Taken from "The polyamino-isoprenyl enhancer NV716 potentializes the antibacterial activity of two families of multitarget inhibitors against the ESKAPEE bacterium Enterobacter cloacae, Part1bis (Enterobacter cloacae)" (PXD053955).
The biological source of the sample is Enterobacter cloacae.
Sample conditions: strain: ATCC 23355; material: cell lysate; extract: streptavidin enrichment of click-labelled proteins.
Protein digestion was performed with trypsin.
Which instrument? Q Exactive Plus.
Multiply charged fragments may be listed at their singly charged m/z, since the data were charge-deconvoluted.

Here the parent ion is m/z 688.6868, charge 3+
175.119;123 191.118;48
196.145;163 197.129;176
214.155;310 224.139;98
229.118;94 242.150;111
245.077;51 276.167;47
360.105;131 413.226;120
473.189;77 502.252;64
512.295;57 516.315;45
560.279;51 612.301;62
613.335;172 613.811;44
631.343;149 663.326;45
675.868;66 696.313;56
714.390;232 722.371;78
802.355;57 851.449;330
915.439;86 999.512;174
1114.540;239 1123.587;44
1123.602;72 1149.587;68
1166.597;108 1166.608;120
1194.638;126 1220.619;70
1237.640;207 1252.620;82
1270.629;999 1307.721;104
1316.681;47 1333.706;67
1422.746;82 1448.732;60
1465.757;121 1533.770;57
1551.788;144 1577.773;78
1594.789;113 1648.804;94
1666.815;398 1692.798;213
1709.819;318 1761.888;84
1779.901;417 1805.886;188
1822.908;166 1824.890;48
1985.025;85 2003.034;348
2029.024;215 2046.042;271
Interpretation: LAGLDWRVPDYSTVC[+57.0215]RR
Est. probability: 0.90
Mods: carbamidomethylation on C15
Monoisotopic mass: 2063.0371 Da
Precursor error: +0.7 ppm
Bond coverage: 6 of 16
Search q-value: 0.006
Taxon: Enterobacter cloacae
Peak annotations:
y1	175.119
a3	214.155
b3-H2O	224.139
b3	242.150
b10	1123.587
y10	1252.620
y12-NH3	1577.773
y12	1594.789
y13-NH3	1692.798
y13	1709.819
y14-NH3	1805.886
y14	1822.908